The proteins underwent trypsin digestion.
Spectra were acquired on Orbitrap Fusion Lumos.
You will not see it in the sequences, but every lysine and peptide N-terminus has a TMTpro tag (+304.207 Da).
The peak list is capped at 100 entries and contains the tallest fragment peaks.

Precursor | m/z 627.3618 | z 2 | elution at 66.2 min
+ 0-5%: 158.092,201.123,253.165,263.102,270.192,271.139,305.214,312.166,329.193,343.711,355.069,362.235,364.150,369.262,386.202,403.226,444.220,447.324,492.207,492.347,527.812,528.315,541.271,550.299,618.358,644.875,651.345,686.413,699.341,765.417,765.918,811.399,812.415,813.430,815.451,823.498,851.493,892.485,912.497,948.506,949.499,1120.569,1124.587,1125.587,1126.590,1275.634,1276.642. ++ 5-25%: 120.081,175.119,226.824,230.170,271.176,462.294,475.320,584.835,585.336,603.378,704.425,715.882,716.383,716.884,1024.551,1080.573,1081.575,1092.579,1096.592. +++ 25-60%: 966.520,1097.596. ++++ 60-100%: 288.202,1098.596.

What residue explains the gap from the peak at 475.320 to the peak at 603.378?
The difference is 128.058, which corresponds to glutamine (Q), residue mass 128.059.

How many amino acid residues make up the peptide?
It has 8 residues.

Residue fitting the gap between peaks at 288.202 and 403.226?
The observed gap, 115.024, agrees with the residue mass of aspartate (D), 115.027.

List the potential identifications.
GLQTFDLR
Estimated confidence: firm

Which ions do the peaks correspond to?
- y2, 288.202
- b6, 966.520
- y1, 175.119
- b3, 603.378
- b2, 475.320
- y2-NH3, 271.176
- b4, 704.425
- imm(F), 120.081
- b1, 362.235
- b6-NH3, 949.499
- a2, 447.324
- b5, 851.493
- y1-NH3, 158.092
- TFD internal, 364.150
- y4, 550.299
- b4-H2O, 686.413
- y5, 651.345
- y3-NH3, 386.202
- whole tag, 305.214
- precursor-H2O++, 618.358
- FD internal, 263.102
- y7, 892.485
- y3, 403.226
- y2-H2O, 270.192
- b6-H2O, 948.506
- QTFD internal, 492.207
- a5, 823.498

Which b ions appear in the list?
b1, b2, b3, b4, b5 and b6.